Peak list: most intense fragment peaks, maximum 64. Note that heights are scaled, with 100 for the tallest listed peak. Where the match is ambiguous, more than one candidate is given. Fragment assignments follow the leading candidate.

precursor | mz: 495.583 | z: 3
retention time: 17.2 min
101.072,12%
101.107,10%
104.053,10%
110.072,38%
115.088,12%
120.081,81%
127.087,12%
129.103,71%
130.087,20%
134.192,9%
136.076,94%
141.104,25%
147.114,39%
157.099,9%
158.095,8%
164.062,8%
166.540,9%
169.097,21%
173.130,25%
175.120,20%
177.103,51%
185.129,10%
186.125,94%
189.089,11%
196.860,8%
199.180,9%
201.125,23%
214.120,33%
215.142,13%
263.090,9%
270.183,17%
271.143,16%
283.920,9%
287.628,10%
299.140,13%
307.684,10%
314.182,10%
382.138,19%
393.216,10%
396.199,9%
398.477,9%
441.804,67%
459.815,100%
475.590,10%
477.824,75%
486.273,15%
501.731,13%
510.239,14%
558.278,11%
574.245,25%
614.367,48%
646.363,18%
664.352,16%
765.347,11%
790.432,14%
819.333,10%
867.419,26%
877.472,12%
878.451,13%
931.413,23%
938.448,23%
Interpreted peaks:
175.120,y1
574.245,y4
287.628,y4 2+
931.413,y8
501.731,y9 2+
558.278,y10 2+
214.120,b2
271.143,b3
158.095,y1-NH3
867.419,y8-CH4SO
938.448,y9-CH4SO
186.125,a2
270.183,internal-GVL
104.053,imm. M
110.072,imm. H
First choice: NVGVLAGNSVHM(+15.99)DR (prob. 99%)
PTMs: oxidation on M12
Molecular formula: C60H101N21O21S
Theoretical neutral mass: 1483.7202 Da
Share of listed intensity explained: 25%
Cleavages seen: 7 of 13
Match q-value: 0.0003
Protein's organism: Saccharomyces cerevisiae
Precursor neutral mass: 1483.727 Da

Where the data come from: The sample was taken from Saccharomyces cerevisiae. Experimental condition: material: mitochondria; genotype: fmp40 deletion; method: Orbitrap Exploris 480, DDA positive mode. Digestion of the proteins employed trypsin. Tandem mass spectra were obtained by HCD.